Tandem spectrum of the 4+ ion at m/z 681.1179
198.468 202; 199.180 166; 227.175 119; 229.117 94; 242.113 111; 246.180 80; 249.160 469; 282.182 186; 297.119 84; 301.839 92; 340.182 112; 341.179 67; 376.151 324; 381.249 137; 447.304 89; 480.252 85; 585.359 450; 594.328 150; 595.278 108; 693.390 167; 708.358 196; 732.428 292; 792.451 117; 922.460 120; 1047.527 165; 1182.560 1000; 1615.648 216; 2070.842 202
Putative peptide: YLPPATQVVVVSATLPYDVLDMTTK, toss-up
Precursor neutral mass: 2720.442 Da
Assignments:
249.16	a(2)
376.15	PYD internal
480.25	y(4)
594.33	PPATQV internal
595.28	y(5)
708.36	y(6)
922.46	y(8)
1182.56	y(10)

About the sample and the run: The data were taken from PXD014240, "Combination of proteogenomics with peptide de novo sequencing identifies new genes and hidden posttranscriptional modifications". organism=Sordaria macrospora. Protease for the digest: trypsin.